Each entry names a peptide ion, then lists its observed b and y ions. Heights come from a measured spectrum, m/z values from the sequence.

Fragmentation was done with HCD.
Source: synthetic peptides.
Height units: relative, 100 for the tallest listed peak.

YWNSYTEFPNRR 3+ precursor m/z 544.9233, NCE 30
175.12;4 y1+
345.20;7 y5++
350.15;8 b2+
460.24;4 y7++
541.77;6 y8++
585.29;23 y9++
642.31;100 y10++
689.38;2 y5+
735.35;33 y11++

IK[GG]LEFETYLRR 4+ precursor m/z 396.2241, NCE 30
175.12;20 y1+
304.19;8 y4++
354.71;46 y5++
356.23;8 b2+
419.23;39 y6++
469.31;8 b3+
492.77;100 y7++
557.29;62 y8++
598.36;3 b4+
607.37;4 y4+
613.83;63 y9++
708.42;5 y5+

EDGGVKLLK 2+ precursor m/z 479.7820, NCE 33
147.11;100 y1+
245.08;3 b2+
251.19;1 y4++
260.20;36 y2+
300.73;3 y5++
329.24;10 y6++
357.75;54 y7++
359.12;2 b4+
373.28;27 y3+
415.26;45 y8++
458.19;3 b5+
501.38;32 y4+
586.28;2 b6+
600.44;9 y5+
657.47;15 y6+
699.37;7 b7+
714.49;34 y7+
812.45;9 b8+
829.51;20 y8+

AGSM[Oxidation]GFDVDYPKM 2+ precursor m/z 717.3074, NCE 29
216.10;6 b3+
278.15;24 y2+
363.13;6 b4+
375.21;100 y3+
538.27;31 y4+
609.76;13 y10++
653.30;26 y5+
752.36;17 y6+
867.39;27 y7+
896.35;7 b9+
1014.46;20 y8+
1059.41;17 b10+
1071.48;59 y9+
1218.52;5 y10+

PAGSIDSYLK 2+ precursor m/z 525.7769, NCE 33
147.11;29 y1+
169.10;55 b2+
226.12;16 b3+
260.20;18 y2+
313.15;11 b4+
423.26;9 y3+
426.23;3 b5+
477.25;2 y9++
510.29;28 y4+
541.26;12 b6+
625.32;17 y5+
628.29;6 b7+
738.40;12 y6+
791.36;6 b8+
825.44;12 y7+
882.46;99 y8+
904.44;3 b9+
953.49;100 y9+

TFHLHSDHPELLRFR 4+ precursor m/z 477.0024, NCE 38
175.12;25 y1+
249.12;2 b2+
310.86;2 y7+++
322.19;6 y2+
352.73;21 y5++
356.54;4 y8+++
386.18;18 b3+
417.25;13 y6++
419.70;1 b7++
465.78;100 y7++
469.58;11 y11+++
478.29;2 y3+
499.27;2 b4+
507.28;2 y12+++
534.31;66 y8++
552.96;2 y13+++
591.37;2 y4+
591.82;5 y9++
635.34;28 y10++
703.87;20 y11++
760.41;6 y12++
833.50;5 y6+
930.55;18 y7+
1067.61;2 y8+